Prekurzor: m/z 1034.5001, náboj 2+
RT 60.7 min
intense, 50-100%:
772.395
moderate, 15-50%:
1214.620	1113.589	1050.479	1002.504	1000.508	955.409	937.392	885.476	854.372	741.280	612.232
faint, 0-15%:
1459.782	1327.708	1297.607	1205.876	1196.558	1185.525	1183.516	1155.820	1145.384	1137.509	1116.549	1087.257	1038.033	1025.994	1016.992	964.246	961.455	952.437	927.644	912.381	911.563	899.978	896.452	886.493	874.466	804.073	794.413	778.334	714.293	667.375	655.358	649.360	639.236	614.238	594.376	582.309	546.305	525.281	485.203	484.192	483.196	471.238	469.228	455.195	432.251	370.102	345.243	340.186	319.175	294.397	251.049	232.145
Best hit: C[+39.9949]EPIEELTIDLPENLSGR - fair, 70%
Labelled peaks: {"y7": 772.395, "b6": 741.280, "y9": 1000.508, "b9-H2O": 1050.479, "b5": 612.232, "b8": 955.409, "y11": 1214.620, "b8-H2O": 937.392, "y10": 1113.589, "y8": 885.476, "b7": 854.372, "p-NH3 2+": 1025.994, "internal-EPIE": 469.228, "a4": 455.195, "y12": 1327.708, "b3": 370.102, "b4": 483.196, "y4": 432.251, "y12-H2O 2+": 655.358, "y3": 319.175, "internal-EPI": 340.186, "y5": 546.305, "y2": 232.145, "b10": 1183.516}

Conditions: Biological source: Flavobacterium johnsoniae. Enzymatic digestion was performed using trypsin. For these measurements the instrument was timsTOF Pro.